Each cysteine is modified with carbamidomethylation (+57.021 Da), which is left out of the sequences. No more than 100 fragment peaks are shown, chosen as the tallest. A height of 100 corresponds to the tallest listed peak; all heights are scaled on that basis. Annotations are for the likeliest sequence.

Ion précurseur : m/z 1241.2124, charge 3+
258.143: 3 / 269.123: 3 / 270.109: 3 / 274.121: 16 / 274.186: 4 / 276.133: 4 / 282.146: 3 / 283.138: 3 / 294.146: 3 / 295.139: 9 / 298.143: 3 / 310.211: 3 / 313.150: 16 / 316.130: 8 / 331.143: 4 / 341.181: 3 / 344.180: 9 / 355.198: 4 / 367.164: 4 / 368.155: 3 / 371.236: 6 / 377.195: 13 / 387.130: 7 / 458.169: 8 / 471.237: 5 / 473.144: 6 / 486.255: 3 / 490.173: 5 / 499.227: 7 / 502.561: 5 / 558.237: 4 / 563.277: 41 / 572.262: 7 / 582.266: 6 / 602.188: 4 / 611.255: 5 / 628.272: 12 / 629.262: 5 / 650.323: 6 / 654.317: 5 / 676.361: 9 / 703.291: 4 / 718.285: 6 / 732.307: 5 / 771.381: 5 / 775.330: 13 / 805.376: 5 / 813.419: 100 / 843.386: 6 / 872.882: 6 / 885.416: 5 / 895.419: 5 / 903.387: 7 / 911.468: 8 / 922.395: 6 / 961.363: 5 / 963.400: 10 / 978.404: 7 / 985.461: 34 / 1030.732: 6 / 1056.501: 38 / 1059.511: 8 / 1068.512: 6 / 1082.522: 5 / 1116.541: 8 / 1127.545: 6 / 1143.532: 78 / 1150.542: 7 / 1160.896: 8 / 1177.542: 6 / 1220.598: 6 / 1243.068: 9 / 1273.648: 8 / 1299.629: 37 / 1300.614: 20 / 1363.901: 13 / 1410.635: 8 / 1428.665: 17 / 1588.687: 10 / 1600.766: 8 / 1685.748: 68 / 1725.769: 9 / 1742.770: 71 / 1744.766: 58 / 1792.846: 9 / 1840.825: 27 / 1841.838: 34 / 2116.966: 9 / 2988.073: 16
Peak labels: internal VSA (258.143); b2+ (274.121); internal FQ (276.133); y4++ (282.146); internal PSQ-H2O (295.139); internal PSQ (313.150); internal WE (316.130); b3+ (331.143); y3+ (377.195); internal PCE (387.130); internal PSQW (499.227); y4+ (563.277); y10++ (572.262); internal PSQWE (628.272); y12++ (650.323); y5+ (676.361); b7+ (732.307); y6+ (813.419); y15++ (843.386); b9-NH3+ (961.363); b9+ (978.404); y8+ (985.461); y9+ (1056.501); y10+ (1143.532); y12+ (1299.629); y13-H2O+ (1410.635); y13+ (1428.665); y14+ (1588.687); y15+ (1685.748); y16-NH3+ (1725.769); y16+ (1742.770); y17+ (1841.838); y19+ (2116.966)
Candidate: ICGSNAEVM[Oxidation]PSQWEFQVGPCEGVSAGDHLWMAR (prob. 99%)
PTMs: oxidation on M9; Elemental formula: C159H237N45O51S4; Precursor error: -1.7 ppm; Protein match: Glutamine synthetase (G4V9E4); Organism: Schistosoma mansoni; Precursor neutral mass: 3720.615 Da

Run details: The material is from Schistosoma mansoni. The sample: material: male posterior third (back end); time: adult, 45 days after mouse infection; sex: male. Protease used: trypsin.